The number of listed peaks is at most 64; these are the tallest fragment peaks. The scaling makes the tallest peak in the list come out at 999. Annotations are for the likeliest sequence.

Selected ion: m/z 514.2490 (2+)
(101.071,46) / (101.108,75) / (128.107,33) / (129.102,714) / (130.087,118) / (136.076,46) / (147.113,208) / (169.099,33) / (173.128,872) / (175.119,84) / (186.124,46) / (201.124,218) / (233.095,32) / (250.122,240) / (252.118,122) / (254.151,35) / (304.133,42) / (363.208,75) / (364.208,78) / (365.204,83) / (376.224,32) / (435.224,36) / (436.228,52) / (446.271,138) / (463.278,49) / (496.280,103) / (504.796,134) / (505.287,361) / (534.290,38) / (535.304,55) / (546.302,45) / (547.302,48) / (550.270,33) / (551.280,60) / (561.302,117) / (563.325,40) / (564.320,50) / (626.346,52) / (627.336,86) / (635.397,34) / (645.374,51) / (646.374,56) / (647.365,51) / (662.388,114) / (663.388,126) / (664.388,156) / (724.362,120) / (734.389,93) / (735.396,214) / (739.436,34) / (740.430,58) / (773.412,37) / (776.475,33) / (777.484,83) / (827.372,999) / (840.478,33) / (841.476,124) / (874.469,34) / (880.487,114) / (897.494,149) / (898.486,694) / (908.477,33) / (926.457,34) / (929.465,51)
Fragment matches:
136.076  imm. Y
173.128  a2+
175.119  y1+
201.124  b2+
304.133  b3+
446.271  y4+
561.302  y5+
724.362  y6+
827.372  y7+
ID: TVCYDSIAR
Certainty: 0.99
Formula: C43H70N12O15S
Explained intensity: 32%
Backbone bonds with an ion: 5 of 8
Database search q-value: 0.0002
Protein: phosphoglycolate phosphatase (Amuc_1462, B2UL11)
Species: Akkermansia muciniphila
Order taken from the database: T1-V2, S6-A8

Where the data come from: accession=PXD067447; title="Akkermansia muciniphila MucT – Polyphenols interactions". The origin of the sample is Akkermansia muciniphila ATCC BAA-835. Sample details: strain: MucT (ATCC BAA-835); material: cells; medium: basal medium; treatment: vehicle control; time: 12 h. The protein sample was treated with trypsin for digestion. Measured on Orbitrap Exploris 480 (HCD).